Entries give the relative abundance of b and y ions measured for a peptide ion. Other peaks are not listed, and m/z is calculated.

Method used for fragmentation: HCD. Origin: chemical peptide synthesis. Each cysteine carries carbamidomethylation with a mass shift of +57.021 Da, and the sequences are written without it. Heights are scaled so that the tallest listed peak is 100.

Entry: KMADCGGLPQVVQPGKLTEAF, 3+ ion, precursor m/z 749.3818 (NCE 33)
166.086 53 y1
237.123 18 y2
260.143 1 b2
331.180 2 b3
360.644 1 b7++
417.186 4 b8++
431.737 11 y8++
446.207 6 b4
465.712 10 b9++
529.742 22 b10++
579.276 16 b11++
606.237 2 b5
663.259 2 b6
707.390 2 y13++
708.393 3 y6
720.280 11 b7
765.414 6 y7
833.364 100 b8
862.467 68 y8
930.417 3 b9
990.525 3 y9
1005.511 3 b19++
1058.476 31 b10
1089.594 5 y10
1157.544 12 b11
1188.662 2 y11
1256.613 5 b12
1384.671 3 b13

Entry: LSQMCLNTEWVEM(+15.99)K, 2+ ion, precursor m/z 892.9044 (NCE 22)
147.113 4 y1
294.148 31 y2
329.182 47 b3
423.191 73 y3
460.222 27 b4
522.259 50 y4
620.253 24 b5
663.297 9 y10++
708.339 54 y5
728.817 10 y11++
733.337 21 b6
792.846 77 y12++
836.362 33 y13++
837.381 24 y6
847.380 17 b7
938.429 38 y7
948.428 11 b8
1052.472 76 y8
1077.470 20 b9
1165.556 53 y9
1263.550 20 b10
1325.586 100 y10
1362.618 30 b11
1456.627 61 y11
1491.661 12 b12
1584.686 4 y12
1638.696 3 b13

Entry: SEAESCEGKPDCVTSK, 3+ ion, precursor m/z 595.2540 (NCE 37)
147.113 17 y1
217.082 100 b2
234.145 26 y2
288.119 23 b3
335.193 32 y3
434.261 7 y4
496.247 5 y9++
560.769 4 y10++
594.292 16 y5
640.784 7 y11++
684.300 35 y12++
709.319 7 y6
748.821 7 y13++
784.340 26 y14++
806.371 98 y7
934.466 8 y8
991.488 26 y9
1120.530 10 y10
1280.561 4 y11
1367.593 6 y12

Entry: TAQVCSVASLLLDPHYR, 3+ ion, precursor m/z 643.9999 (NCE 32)
173.092 15 b2
175.119 6 y1
238.124 3 y3++
286.651 12 y4++
301.151 17 b3
338.182 5 y2
344.164 2 y5++
400.219 5 b4
400.706 3 y6++
457.248 3 y7++
475.241 3 y3
513.790 1 y8++
557.306 2 y9++
560.250 2 b5
572.294 100 y4
592.825 3 y10++
642.359 1 y11++
647.282 2 b6
685.875 1 y12++
687.321 24 y5
746.350 2 b7
765.890 5 y13++
800.405 31 y6
815.424 3 y14++
817.387 1 b8
904.419 1 b9
913.489 24 y7
1026.573 8 y8
1113.605 14 y9
1184.642 14 y10
1283.711 2 y11
1370.743 3 y12
1530.773 1 y13

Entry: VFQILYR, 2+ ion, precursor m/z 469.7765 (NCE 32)
175.119 15 y1
247.144 14 b2
338.182 13 y2
375.203 7 b3
420.242 1 y6++
451.266 31 y3
488.287 1 b4
564.350 59 y4
692.409 100 y5
839.477 30 y6

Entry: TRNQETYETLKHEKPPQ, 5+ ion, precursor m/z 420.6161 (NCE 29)
129.582 3 b2++
147.076 33 y1
186.603 6 b3++
244.129 31 y2
250.632 8 b4++
258.156 29 b2
315.154 5 b5++
341.182 100 y3
359.873 6 y9+++
365.678 3 b6++
368.193 35 y6++
372.199 44 b3
432.240 18 y7++
457.242 24 y11+++
469.277 13 y4
488.782 21 y8++
490.924 18 y12+++
500.258 40 b4
501.251 11 b12+++
539.306 69 y9++
598.320 17 y5
603.828 89 y10++
629.300 10 b5
685.359 37 y11++
730.348 4 b6
735.378 24 y6
735.883 5 y12++
863.473 7 y7

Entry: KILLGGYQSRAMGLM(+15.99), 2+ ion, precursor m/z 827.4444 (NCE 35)
166.053 100 y1
242.186 39 b2
279.137 18 y2
336.159 9 y3
355.270 54 b3
468.354 28 b4
525.376 5 b5
688.379 7 b13++
694.337 5 y6
744.921 7 b14++
781.370 21 y7
909.428 14 y8
1072.491 10 y9
1129.513 26 y10
1186.534 96 y11
1299.618 40 y12
1412.703 21 y13

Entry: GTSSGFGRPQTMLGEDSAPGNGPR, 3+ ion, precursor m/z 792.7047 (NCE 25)
159.076 7 b2
175.119 2 y1
272.172 2 y2
299.159 21 y6++
329.193 4 y3
334.677 2 y7++
390.162 3 b5
500.258 6 y5
528.739 2 y11++
537.230 2 b6
538.760 10 b11++
585.281 6 y12++
597.310 100 y6
604.280 15 b12++
660.822 17 b13++
668.347 22 y7
689.333 9 b14++
750.353 15 b8
753.854 12 b15++
755.379 33 y8
811.367 9 b16++
813.881 10 y16++
847.406 4 b9
854.883 9 b17++
870.406 32 y9
890.402 12 b18++
891.931 3 y17++
920.442 26 y18++
975.464 8 b10
993.976 18 y19++
999.449 11 y10
1022.487 30 y20++
1056.470 52 y11
1066.003 13 y21++
1076.512 5 b11
1109.519 18 y22++
1169.555 12 y12
1207.552 11 b12
1320.636 9 b13
1377.658 4 b14

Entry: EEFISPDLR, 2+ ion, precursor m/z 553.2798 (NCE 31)
175.119 5 y1
250.645 4 y4++
259.092 30 b2
288.203 59 y2
294.161 2 y5++
350.703 1 y6++
403.230 3 y3
406.161 11 b3
424.237 1 y7++
500.283 30 y4
519.245 1 b4
587.315 100 y5
606.277 1 b5
700.399 34 y6
847.467 34 y7
976.510 1 y8

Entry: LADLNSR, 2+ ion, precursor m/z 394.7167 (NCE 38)
175.119 41 y1
185.128 19 b2
262.151 13 y2
300.155 12 b3
376.194 24 y3
489.278 100 y4
604.305 93 y5
675.342 85 y6